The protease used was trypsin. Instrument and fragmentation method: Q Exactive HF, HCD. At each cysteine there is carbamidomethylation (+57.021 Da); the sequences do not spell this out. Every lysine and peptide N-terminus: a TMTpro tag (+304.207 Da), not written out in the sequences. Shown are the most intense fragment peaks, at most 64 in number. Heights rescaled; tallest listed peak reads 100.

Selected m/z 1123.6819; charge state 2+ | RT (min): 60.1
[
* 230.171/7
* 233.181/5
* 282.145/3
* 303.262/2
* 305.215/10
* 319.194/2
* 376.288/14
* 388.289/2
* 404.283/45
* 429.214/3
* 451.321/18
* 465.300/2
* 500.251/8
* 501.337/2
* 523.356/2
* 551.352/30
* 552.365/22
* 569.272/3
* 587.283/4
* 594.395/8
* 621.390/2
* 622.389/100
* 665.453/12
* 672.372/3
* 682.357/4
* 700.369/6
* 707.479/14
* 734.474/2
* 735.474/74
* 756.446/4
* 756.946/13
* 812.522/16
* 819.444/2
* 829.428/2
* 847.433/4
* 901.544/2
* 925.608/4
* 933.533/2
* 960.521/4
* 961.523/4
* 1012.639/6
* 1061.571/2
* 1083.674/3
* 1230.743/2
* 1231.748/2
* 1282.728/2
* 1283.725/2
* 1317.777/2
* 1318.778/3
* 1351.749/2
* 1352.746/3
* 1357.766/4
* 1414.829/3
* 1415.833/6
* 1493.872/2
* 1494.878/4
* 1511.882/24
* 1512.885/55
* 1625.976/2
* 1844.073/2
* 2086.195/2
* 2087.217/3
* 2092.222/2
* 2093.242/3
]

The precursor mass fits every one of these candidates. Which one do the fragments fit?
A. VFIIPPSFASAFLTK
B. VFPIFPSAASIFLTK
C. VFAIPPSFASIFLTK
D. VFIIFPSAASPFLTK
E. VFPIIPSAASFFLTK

Select C (VFAIPPSFASIFLTK). The matched b and y ions number 6 for A, 9 for B, 16 for C, 6 for D and 6 for E.

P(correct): 99%
Fragment assignments: 282.145: internal PPS | 305.215: tag ion | 376.288: a1 | 404.283: b1 | 429.214: internal PPSF | 451.321: y1 | 500.251: internal PPSFA | 523.356: a2 | 551.352: b2 | 552.365: y2 | 587.283: internal PPSFAS | 594.395: a3 | 622.389: b3 | 665.453: y3 | 707.479: a4 | 735.474: b4 | 756.446: y11(2+) | 812.522: y4 | 925.608: y5 | 1012.639: y6 | 1083.674: y7 | 1230.743: y8 | 1231.748: y8 isotope | 1317.777: y9 | 1414.829: y10 | 1493.872: y11-18 | 1511.882: y11